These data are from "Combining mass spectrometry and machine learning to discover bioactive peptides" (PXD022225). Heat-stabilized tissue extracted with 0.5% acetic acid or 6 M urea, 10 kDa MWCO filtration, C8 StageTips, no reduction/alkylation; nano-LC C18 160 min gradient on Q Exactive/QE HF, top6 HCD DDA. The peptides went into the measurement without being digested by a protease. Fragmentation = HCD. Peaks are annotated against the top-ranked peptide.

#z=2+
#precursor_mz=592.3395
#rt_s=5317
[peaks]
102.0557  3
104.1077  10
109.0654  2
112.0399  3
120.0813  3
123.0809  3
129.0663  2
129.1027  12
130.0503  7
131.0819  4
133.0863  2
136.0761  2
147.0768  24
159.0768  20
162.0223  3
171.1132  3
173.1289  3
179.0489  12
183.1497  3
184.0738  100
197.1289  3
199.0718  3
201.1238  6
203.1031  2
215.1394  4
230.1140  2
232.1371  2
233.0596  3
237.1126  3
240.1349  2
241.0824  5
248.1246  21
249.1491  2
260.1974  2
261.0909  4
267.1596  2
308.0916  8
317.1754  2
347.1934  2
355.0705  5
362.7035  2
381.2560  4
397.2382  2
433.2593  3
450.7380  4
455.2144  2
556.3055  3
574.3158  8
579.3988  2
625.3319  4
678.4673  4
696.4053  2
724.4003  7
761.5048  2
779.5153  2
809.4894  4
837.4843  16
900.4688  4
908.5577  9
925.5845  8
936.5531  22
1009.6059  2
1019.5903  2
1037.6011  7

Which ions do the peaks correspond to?
102.0557 a1 | 129.0663 y2-H2O | 130.0503 b1 | 147.0768 y2 | 230.1140 y3-H2O | 241.0824 b2-H2O | 248.1246 y3 | 347.1934 y4 | 362.7035 b6^2 | 579.3988 internal-PIRVL | 625.3319 b5 | 678.4673 internal-PIRVLV | 696.4053 a6 | 724.4003 b6 | 809.4894 a7 | 837.4843 b7 | 908.5577 y9-NH3 | 925.5845 y9 | 936.5531 b8 | 1009.6059 a9 | 1019.5903 b9-H2O | 1037.6011 b9

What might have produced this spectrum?
(ac)-SEPIRVLVTGA (0.99)

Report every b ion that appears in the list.
b1, b5, b6, b7, b8 and b9.

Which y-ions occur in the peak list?
y2, y3, y4 and y9.

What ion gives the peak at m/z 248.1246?
m/z 248.1246 is y3: the last 3 residues (TGA), charge 1+.